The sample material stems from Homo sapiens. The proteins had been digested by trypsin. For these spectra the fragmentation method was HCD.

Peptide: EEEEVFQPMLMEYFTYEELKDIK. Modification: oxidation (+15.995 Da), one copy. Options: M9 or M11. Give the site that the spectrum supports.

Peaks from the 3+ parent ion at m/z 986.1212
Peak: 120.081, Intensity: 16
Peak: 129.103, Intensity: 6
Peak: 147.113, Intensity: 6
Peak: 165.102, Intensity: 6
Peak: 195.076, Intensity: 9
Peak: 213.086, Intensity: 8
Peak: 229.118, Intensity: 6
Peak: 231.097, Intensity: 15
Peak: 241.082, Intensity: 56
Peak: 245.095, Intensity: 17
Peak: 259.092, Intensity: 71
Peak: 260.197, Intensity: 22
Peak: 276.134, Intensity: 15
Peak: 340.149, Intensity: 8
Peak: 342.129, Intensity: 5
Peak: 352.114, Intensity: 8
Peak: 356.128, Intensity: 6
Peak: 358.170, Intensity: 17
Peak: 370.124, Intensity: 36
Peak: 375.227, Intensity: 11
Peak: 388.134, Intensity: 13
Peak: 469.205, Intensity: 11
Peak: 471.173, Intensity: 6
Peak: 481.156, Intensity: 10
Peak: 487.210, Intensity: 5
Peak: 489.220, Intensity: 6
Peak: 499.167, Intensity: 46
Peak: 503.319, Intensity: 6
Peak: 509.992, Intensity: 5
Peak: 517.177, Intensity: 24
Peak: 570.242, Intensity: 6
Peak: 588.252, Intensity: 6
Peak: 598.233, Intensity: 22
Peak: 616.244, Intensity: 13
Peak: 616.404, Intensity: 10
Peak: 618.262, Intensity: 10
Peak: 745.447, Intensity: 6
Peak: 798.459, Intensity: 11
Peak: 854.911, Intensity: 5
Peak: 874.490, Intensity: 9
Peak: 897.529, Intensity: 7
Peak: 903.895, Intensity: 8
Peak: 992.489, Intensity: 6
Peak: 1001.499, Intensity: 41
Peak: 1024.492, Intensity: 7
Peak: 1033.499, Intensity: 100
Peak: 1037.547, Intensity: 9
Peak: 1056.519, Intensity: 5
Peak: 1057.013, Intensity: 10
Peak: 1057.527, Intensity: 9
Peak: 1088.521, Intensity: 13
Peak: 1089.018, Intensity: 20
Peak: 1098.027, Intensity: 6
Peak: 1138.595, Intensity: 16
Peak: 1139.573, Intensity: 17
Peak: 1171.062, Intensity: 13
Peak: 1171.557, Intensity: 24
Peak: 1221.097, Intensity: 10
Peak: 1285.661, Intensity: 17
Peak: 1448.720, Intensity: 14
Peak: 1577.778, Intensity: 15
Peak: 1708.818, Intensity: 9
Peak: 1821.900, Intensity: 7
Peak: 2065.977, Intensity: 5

The modification lies on M9, hence EEEEVFQPM(+15.99)LMEYFTYEELKDIK. For y13^2 at 854.911, y13 at 1708.818 and y14 at 1821.900, M9 gives a match and placement on M11 gives none.

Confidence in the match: 0.99
Annotation:
1033.499 y16^2
259.092 b2
241.082 b2-H2O
499.167 b4-H2O
1001.499 y16-CH4SO^2
370.124 b3-H2O
517.177 b4
1171.557 y18^2 isotope
598.233 b5-H2O
260.197 y2
1089.018 y17-NH3^2
245.095 int(PM(+15.99))
1285.661 y10
120.081 immonium F
1138.595 y9
1577.778 y12
231.097 a2
276.134 int(FQ)
1448.720 y11
1171.062 y18^2
616.244 b5
388.134 b3
1088.521 y17-H2O^2
375.227 y3
618.262 int(PM(+15.99)LME)
616.404 y5
1708.818 y13
1037.547 y8
874.490 y7
1024.492 y16-H2O^2
1821.900 y14
129.103 y1-H2O
489.220 int(PM(+15.99)LM)
147.113 y1
503.319 y4
229.118 int(EV)
745.447 y6
588.252 a5
2065.977 y16
854.911 y13^2